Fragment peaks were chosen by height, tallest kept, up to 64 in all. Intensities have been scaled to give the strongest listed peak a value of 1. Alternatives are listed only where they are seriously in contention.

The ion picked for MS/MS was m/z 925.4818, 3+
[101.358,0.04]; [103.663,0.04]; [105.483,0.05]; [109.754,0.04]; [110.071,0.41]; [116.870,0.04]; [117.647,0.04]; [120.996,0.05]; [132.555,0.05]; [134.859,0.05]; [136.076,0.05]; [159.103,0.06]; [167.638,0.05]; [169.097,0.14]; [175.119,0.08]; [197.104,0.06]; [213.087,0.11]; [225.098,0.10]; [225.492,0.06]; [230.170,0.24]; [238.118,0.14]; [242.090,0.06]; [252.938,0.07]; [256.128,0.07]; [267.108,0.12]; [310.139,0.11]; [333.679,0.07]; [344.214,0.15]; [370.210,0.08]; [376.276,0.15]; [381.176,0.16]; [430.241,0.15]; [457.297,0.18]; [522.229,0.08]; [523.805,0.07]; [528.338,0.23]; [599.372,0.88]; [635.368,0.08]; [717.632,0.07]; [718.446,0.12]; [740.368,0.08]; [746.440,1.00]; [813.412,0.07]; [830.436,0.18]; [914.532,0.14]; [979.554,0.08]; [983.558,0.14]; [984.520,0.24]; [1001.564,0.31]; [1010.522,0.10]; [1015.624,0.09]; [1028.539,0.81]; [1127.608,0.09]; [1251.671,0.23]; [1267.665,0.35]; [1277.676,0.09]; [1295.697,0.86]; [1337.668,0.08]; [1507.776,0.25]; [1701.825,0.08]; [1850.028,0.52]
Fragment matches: y1 175.119, y4 430.241, y8 830.436, y10 1028.539, y11 1127.608, y13 1295.697, y15 1507.776, b1 344.214, b2 457.297, b3 528.338, b4 599.372, b5 746.440, b7 914.532, b8 1001.564, b10 1267.665, y8-NH3 813.412, y10-H2O 1010.522, y13-H2O 1277.676, b8-H2O 983.558, a5 718.446, internal-PA 169.097, internal-SH-CO 197.104, internal-PD 213.087, internal-SH 225.098, internal-PAS-H2O 238.118, internal-PAS 256.128, internal-HE 267.108, internal-PDP 310.139, internal-PDPA 381.176, internal-PASHE 522.229, imm. H 110.071, cleaved tag 230.170
Match: (tmt)-NLAAFPASHEPDPAVPTPTTTPSAR [99%]
Calculated mass: 2773.4238 Da | Precursor error: -0.1 ppm | Bond coverage: 14 of 24 | Source protein: non-specific serine/threonine protein kinase (MINK1, A0A8I3RT10) | Measured neutral mass: 2773.424 Da

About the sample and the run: The sample analysed here came from Canis lupus familiaris. Recorded for this sample: strain: MDCK-II. Proteolysis was carried out with trypsin. Mass spectrometer used: Orbitrap Fusion Lumos.